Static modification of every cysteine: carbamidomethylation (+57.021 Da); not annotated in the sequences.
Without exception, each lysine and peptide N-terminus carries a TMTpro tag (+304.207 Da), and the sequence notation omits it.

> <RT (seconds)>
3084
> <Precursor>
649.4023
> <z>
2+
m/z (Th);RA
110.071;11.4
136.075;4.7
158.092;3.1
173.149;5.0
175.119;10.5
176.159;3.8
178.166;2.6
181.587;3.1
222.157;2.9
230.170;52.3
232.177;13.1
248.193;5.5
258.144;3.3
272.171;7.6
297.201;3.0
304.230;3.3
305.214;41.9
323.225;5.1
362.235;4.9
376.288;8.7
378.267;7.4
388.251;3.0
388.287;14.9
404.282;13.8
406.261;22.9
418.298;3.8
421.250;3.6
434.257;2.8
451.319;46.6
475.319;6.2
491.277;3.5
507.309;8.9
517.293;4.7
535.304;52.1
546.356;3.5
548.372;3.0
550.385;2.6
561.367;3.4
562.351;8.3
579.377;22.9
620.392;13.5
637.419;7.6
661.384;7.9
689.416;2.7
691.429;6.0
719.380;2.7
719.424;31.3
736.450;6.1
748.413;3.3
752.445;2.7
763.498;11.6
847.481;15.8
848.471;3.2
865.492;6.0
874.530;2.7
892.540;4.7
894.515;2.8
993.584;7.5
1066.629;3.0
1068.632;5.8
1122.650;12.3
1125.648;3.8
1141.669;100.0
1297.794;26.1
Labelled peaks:
451.319 y1 +K
550.385 y2 +V
637.419 y3 +S
752.445 y4 +N[Deamidated]
894.515 y6 +AA
404.282 b1 +V
475.319 b2 +A
546.356 b3 +A
661.384 b4 +N[Deamidated]
748.413 b5 +S
847.481 b6 +V
620.392 y3-NH3
376.288 a1
1297.794 parent
305.214 intact tag
Top hit: VAAN[Deamidated]SVK - 0.99
Formula: C45[13C]14H102N10[15N]4O17
Calculated monoisotopic mass: 1296.7898 Da
Matched intensity: 28%
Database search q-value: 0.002
From protein: Myb-binding protein 1A (Mybbp1a, Q7TPV4)
Protein positions: 251-257
Species: Mus musculus
Neutral mass: 1296.790 Da
Residues the ladder does not order: none

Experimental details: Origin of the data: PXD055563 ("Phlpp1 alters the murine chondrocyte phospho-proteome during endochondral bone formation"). This one is from Mus musculus. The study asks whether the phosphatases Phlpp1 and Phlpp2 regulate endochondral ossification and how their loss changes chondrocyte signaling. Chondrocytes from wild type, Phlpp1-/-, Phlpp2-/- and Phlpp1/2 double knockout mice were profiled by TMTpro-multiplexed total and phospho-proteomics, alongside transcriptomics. Experimental condition: material: chondrocytes; extract: total protein (unenriched); fraction: 05. Protein digestion was performed with trypsin. MS/MS acquired on Orbitrap Fusion Lumos.